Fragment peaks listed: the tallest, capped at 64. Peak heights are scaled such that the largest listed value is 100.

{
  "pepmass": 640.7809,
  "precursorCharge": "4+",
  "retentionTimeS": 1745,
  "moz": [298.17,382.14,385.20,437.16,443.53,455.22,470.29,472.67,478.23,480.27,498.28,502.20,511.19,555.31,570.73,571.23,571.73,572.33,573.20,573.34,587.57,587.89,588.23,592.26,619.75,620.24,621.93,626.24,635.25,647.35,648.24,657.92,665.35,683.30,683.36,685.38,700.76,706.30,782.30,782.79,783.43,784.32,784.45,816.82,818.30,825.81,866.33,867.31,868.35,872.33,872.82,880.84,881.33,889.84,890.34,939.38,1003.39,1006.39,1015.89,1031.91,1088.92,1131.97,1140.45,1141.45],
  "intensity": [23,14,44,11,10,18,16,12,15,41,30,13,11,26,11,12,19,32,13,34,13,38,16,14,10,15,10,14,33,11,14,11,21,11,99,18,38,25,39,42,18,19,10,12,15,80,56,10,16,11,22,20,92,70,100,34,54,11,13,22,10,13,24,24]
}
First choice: PISSIGQVQSYMEHHC(cam)NNSTDR
Chance of being right: 0.99
Also possible: none
Modified residues: carbamidomethylation on C16
Molecular formula: C104H162N34O38S2
Error: -11.1 ppm
Matched intensity: 67%
Ion assignments: 298.17 b3, 382.14 internal SYM, 385.20 b4, 478.23 y4, 480.27 b5-H2O, 502.20 y8^2, 555.31 b6, 570.73 y9^2, 571.23 y9^2 M+1, 592.26 y5, 626.24 y10-H2O^2, 635.25 y10^2, 665.35 b7-H2O, 683.36 b7, 700.76 y11^2, 706.30 y6, 782.30 y12^2, 782.79 y12^2 M+1, 825.81 y13^2, 866.33 y7, 880.84 y14-H2O^2, 881.33 y14-NH3^2, 889.84 y14^2, 890.34 y14^2 M+1, 939.38 y15^2, 1003.39 y8, 1031.91 y17^2, 1131.97 y19^2, 1140.45 y9, 1141.45 y9 M+1

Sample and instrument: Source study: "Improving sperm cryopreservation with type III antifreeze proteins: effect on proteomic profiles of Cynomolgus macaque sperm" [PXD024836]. Sample conditions: organism: Macaca fascicularis; material: sperm. Enzyme: trypsin. MS used: timsTOF Pro.